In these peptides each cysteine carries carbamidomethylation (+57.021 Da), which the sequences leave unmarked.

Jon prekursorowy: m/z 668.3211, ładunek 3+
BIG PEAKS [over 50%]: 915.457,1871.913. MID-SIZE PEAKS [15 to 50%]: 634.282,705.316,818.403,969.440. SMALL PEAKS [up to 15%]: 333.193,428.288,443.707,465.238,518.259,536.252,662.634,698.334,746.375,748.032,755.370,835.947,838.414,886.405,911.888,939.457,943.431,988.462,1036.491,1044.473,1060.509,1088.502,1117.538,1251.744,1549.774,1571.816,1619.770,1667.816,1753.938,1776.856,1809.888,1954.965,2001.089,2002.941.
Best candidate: MPDGREVTTTPLAADDWK
Conf.: 0.90
Chemical formula: C86H135N23O30S
Calculated monoisotopic mass: 2001.9466 Da
Precursor mass error: -2.6 ppm
Share of listed intensity explained: 56%
Cleavages seen: 7 of 17
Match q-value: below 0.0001
Species: Escherichia coli
Precursor neutral mass: 2001.941 Da
Annotated peaks: 333.193 y2; 443.707 b8++; 634.282 y5; 705.316 y6; 818.403 y7; 886.405 b8; 915.457 y8; 969.440 b9-H2O; 1060.509 a10; 1088.502 b10; 1871.913 y17; 2002.941 prec

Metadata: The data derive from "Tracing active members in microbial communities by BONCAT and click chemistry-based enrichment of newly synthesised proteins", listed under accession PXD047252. The study's record names Saccharomyces cerevisiae and Escherichia coli str. K-12 substr. W3110. The protein sample was treated with trypsin for digestion. Data acquired on Bruker Daltonics timsTOF series.